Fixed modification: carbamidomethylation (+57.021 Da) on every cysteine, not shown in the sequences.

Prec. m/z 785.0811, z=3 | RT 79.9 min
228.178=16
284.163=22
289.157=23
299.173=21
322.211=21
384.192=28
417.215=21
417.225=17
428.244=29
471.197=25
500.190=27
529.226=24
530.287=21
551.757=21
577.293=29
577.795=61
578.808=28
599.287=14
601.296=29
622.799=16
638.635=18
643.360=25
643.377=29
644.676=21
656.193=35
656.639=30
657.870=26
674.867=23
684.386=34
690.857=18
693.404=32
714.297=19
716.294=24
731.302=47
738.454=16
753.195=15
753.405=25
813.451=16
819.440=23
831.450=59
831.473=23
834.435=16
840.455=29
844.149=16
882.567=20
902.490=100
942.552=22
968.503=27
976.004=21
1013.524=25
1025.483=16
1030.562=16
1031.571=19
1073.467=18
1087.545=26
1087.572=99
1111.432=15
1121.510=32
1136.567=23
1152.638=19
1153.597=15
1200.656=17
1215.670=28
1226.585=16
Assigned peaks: 902.490 (y8+), 1087.572 (y11+), 731.302 (b7+), 643.377 (y5+), 1013.524 (y10-NH3+), 289.157 (y2+), 1136.567 (b11-NH3+), 831.473 (y7+), 1031.571 (y10+ M+1), 714.297 (b7-NH3+), 417.225 (y3+), 1200.656 (y12+), 1030.562 (y10+), 813.451 (y7-H2O+), 1153.597 (b11+)
Peptide candidates:
* NAQMAQSPVLLLGGAASTLLQNR - 0.90
PTMs: none
Molecular formula: C100H173N31O32S
Observed mass: 2352.221 Da
Residues whose order the peaks leave open: N1-S7, P8-L11, G14-A15, S17-T18, N22-R23

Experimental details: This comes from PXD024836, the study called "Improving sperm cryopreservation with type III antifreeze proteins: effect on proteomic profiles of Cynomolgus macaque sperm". Sample conditions: organism: Macaca fascicularis; material: sperm. Proteins were digested with trypsin. Acquired on timsTOF Pro.